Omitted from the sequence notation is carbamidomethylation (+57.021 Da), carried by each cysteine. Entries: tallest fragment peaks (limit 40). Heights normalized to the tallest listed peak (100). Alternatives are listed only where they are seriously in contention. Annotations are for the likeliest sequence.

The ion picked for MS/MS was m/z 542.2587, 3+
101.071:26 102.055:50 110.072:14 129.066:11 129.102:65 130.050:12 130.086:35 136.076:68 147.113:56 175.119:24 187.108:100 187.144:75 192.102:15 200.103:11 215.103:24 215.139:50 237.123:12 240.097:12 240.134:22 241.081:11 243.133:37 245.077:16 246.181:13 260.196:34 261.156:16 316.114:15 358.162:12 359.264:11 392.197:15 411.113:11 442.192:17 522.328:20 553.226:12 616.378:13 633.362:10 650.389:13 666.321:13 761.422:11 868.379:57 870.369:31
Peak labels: 101.071 [Imm-Q]; 102.055 [a1]; 129.102 [y1-H2O]; 130.086 [y1-NH3]; 136.076 [Imm-Y]; 147.113 [y1]; 240.134 [b2-H2O]; 260.196 [y2]; 359.264 [y3]; 442.192 [b4-H2O]; 522.328 [y4]; 633.362 [y5-NH3]; 650.389 [y5]; 761.422 [y6-NH3]
Interpretation: EKSDEEEQQYVIK (fairly confident)
Modified residues: none
Calculated monoisotopic mass: 1623.7628 Da
Intensity explained: 41%
Cleavages seen: 5 of 12
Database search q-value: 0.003
From protein: E3 SUMO-protein ligase ZNF451 (ZNF451, Q9Y4E5)
Protein positions: 778-790
Order taken from the database: E1-Q8

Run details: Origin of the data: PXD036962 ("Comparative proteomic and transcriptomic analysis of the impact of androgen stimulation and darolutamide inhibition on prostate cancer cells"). Sample source (organism): Homo sapiens. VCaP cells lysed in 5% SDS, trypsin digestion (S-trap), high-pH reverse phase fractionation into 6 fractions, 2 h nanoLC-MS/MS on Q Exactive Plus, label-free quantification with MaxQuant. The sample: strain: VCaP; material: prostate cancer cell line. Protease: trypsin. Acquisition: HCD on Q Exactive Plus.